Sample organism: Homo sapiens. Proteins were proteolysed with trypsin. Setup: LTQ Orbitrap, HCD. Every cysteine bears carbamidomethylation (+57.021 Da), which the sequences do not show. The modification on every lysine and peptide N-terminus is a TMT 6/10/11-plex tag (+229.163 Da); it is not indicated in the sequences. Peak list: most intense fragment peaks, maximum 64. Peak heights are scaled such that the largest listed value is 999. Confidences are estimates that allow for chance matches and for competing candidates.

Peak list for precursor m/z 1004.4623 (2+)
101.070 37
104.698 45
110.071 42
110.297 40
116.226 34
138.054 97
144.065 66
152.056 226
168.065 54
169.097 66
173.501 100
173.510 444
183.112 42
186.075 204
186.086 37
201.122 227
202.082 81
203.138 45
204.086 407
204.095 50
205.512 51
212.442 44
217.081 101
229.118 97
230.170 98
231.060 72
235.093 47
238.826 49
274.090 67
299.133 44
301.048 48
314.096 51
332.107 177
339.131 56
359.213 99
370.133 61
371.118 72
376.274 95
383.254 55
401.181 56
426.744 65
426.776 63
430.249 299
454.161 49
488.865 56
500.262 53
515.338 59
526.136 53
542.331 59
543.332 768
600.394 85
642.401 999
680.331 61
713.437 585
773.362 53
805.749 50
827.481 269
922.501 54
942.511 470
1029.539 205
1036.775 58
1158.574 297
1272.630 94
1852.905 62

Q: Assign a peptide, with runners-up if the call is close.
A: EALVANDSENSADLDDT - firm

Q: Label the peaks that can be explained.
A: 235.09 y2; 359.21 b1; 430.25 b2; 543.33 b3; 642.40 b4; 713.44 b5; 827.48 b6; 942.51 b7; 1029.54 b8; 1158.57 b9; 1272.63 b10; 217.08 y2-H2O; 332.11 y3-H2O; 515.34 a3; 186.09 int. AN; 201.12 int. DL-CO; 202.08 int. NS; 229.12 int. DL; 231.06 int. DD; 230.17 cleaved tag

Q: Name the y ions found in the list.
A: y2.

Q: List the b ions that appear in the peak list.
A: b1, b2, b3, b4, b5, b6, b7, b8, b9 and b10.

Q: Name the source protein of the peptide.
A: Serine/threonine-protein phosphatase 2A regulatory subunit B'' subunit gamma (PPP2R3C, Q969Q6), residues 437 to 453.

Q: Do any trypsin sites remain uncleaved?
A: None.